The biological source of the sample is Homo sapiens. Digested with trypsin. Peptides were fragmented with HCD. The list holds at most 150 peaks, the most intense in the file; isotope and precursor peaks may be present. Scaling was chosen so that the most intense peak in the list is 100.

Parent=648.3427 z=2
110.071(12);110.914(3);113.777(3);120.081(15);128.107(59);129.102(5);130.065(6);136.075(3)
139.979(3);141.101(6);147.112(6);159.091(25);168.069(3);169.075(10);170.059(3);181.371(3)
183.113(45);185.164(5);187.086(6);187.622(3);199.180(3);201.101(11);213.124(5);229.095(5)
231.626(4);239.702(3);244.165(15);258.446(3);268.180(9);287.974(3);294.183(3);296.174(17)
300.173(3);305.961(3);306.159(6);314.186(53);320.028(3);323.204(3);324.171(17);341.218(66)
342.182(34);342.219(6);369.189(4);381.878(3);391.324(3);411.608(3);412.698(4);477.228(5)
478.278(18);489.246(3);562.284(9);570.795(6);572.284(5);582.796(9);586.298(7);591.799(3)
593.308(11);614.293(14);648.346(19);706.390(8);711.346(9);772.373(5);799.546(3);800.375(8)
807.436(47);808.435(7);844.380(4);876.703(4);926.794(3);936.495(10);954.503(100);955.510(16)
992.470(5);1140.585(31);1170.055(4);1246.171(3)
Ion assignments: 147.112 (y1+ +K), 244.165 (y2+ +P), 341.218 (y3+ +P), 478.278 (y4+ +H), 593.308 (y5+ +D), 706.390 (y6+ +L), 807.436 (y7+ +T), 954.503 (y8+ +F), 1140.585 (y9+ +W), 570.795 (y9++), 342.182 (b2+ +(ac)-LW), 489.246 (b3+ +F), 129.102 (y1-H2O+), 936.495 (y8-H2O+), 562.284 (y9-NH3++), 324.171 (b2-H2O+), 572.284 (b4-H2O+), 128.107 (a1+), 314.186 (a2+), 648.346 (precursor++), 110.071 (Imm-H), 120.081 (Imm-F), 159.091 (Imm-W), 342.219 (y3+ 13C), 808.435 (y7+ 13C), 955.510 (y8+ 13C)
Likeliest peptide: (ac)-LWFTLDHPPK, confident
Modified residues: acetylation on the N-terminus
Molecular formula: C64H90N14O15
Theoretical neutral mass: 1294.6710 Da
Precursor error: -0.1 ppm
Intensity explained: 68%
Bonds covered: 9 of 9
Protein: NADH-cytochrome b5 reductase 1 (CYB5R1, Q9UHQ9)
Measured neutral mass: 1294.671 Da